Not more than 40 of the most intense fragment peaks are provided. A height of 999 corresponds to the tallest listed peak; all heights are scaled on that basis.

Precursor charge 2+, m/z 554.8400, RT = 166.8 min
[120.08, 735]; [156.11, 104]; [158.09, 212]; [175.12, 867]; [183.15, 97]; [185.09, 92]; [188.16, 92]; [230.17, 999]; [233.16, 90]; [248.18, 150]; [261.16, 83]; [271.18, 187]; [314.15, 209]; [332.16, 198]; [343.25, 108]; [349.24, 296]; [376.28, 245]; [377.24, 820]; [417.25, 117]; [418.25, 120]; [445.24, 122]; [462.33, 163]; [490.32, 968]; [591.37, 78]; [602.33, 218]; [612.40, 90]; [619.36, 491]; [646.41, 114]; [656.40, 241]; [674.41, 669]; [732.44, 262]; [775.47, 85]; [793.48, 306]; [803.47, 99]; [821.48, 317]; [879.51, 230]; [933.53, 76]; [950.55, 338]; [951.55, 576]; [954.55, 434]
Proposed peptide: [TMT6plex]-FLPSFLR, near certain, 99%
Modified residues: a TMT 6/10/11-plex tag on the N-terminus; Elemental formula: C52[13C]4H86N11[15N]O11; Monoisotopic mass: 1107.6644 Da; Precursor error: +1.0 ppm; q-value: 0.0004; Neutral mass: 1107.665 Da; Order not fixed by the main ion series: P3-S4
Ion assignments:
* 120.08 = immonium F
* 158.09 = y1-NH3
* 175.12 = y1
* 185.09 = PS internal
* 230.17 = cleaved tag
* 233.16 = FL-CO internal
* 261.16 = FL internal
* 271.18 = y2-NH3
* 314.15 = PSF-H2O internal
* 332.16 = PSF internal
* 349.24 = a1
* 377.24 = b1
* 418.25 = y3-NH3
* 445.24 = LPSF internal
* 462.33 = a2
* 490.32 = b2
* 602.33 = y5-NH3
* 619.36 = y5
* 646.41 = a4
* 656.40 = b4-H2O
* 674.41 = b4
* 732.44 = y6
* 793.48 = a5
* 803.47 = b5-H2O
* 821.48 = b5

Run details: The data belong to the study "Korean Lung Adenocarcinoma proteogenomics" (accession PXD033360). Origin (species): Homo sapiens. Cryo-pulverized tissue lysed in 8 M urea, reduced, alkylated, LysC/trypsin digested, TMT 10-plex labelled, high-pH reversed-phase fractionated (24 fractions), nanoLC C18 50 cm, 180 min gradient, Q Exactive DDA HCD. Enzymatic digestion was performed using trypsin. Setup: Q Exactive, HCD.